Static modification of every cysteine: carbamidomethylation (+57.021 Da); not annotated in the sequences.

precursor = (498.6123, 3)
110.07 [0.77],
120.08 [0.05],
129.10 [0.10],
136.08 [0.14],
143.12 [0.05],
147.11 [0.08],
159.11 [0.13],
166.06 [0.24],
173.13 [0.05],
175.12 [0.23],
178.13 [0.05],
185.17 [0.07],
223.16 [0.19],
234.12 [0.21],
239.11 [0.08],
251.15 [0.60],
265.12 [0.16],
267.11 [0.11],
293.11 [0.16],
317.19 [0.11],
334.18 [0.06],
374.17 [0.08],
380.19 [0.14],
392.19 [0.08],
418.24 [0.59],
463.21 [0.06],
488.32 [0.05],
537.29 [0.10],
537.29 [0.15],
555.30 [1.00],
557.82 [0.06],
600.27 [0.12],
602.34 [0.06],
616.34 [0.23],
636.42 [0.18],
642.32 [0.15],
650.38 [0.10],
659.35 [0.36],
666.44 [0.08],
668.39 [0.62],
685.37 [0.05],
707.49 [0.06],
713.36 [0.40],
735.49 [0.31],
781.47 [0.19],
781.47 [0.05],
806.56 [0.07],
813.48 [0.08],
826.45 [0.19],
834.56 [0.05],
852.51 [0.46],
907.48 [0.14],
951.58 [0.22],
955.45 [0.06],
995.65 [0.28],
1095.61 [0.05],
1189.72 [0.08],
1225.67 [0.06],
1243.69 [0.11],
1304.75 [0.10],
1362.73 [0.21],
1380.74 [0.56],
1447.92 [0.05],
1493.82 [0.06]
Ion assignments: y1 +R 175.12, y3 +AA 317.19, y4 +T 418.24, y5 +H 555.30, y6 +L 668.39, y7 +I 781.47, y8 +A 852.51, y9 +V 951.58, y10^2 +Y 557.82, y11 +E 1243.69, y12 +H 1380.74, b2 +LH 251.15, b3 +E 380.19, b5 +YV 642.32, b6 +A 713.36, b7 +I 826.45, y5-H2O 537.29, y6-H2O 650.38, y11-H2O 1225.67, y12-H2O 1362.73, a2 223.16, a6 685.37, parent 1493.82, int. HT 239.11, int. EY-CO 265.12, int. HE 267.11, int. EY 293.11, int. YVA 334.18, int. EYV-H2O 374.17, int. EYV 392.19, immonium H 110.07, immonium Y 136.08
Putative peptide: LHEYVAILHTAAR
Estimated confidence: near certain, 99%
Chemical formula: C68H108N20O18
Precursor mass error: +0.0 ppm
Backbone bonds with an ion: 11 of 12

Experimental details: The sample is from Enterobacter cloacae. The proteins were cleaved with trypsin. Run on Q Exactive Plus. The software merged each recognised isotope cluster into one peak at charge 1.